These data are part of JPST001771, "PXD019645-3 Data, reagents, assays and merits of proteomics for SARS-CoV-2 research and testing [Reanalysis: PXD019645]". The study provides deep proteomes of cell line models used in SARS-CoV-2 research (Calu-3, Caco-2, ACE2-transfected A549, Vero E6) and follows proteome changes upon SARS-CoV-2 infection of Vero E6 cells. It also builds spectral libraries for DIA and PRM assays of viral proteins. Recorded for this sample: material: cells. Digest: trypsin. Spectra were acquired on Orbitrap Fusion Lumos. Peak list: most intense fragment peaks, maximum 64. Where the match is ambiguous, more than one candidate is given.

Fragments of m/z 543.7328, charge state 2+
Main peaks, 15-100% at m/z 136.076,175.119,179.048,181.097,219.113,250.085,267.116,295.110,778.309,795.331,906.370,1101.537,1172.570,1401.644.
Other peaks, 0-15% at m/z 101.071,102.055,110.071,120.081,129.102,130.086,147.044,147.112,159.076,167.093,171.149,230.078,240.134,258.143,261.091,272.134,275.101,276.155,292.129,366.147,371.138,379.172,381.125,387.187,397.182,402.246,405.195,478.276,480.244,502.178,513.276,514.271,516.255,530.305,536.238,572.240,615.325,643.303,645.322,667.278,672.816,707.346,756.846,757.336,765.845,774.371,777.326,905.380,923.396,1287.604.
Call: YQQMMEEK
Assignment confidence: high
Elemental formula: C45H71N11O16S2
Monoisotopic mass: 1085.4522 Da
Precursor error: -1.0 ppm
Explained intensity: 30%
Bond coverage: 7 of 7
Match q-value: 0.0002
What each peak is:
y1 147.112
y2 276.155
y3 405.195
y4 536.238
y5 667.278
y6 795.331
y7 923.396
b2 292.129
y1-18 129.102
y1-17 130.086
y2-18 258.143
y3-18 387.187
y6-18 777.326
y6-17 778.309
y7-18 905.380
y7-17 906.370
b2-17 275.101
immonium Q 101.071
immonium E 102.055
immonium Y 136.076